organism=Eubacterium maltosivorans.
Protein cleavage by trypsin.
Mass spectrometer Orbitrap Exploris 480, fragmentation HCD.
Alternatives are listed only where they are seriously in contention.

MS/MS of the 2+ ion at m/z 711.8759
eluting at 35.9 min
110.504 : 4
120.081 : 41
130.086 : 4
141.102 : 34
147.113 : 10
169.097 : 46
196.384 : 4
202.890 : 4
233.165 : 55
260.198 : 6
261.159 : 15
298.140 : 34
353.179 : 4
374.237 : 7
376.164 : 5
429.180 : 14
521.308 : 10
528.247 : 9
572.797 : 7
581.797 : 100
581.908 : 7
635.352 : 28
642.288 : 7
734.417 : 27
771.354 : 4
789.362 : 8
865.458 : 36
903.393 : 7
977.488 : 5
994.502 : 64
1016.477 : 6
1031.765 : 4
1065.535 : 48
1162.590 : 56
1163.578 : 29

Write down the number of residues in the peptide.
12 amino acid residues.

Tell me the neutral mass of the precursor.
With 1.00728 as the proton mass, (m/z − 1.00728) × 2 = 1421.737 Da.

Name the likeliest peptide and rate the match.
FLPAEMVNFNIK, confident, 99%

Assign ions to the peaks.
581.80: y_10^2+; 994.50: y_8; 1162.59: y_10; 233.17: a_2; 1065.54: y_9; 169.10: internal PA; 120.08: imm F; 865.46: y_7; 298.14: internal PAE; 141.10: internal PA-28; 635.35: y_5; 734.42: y_6; 261.16: b_2; 429.18: internal PAEM; 521.31: y_4; 147.11: y_1; 528.25: internal PAEMV; 374.24: y_3; 642.29: internal PAEMVN; 572.80: y_10-18^2+; 260.20: y_2; 130.09: y_1-17

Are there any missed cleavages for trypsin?
None present.

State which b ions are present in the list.
b2.

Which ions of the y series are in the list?
y1, y2, y3, y4, y5, y6, y7, y8, y9 and y10.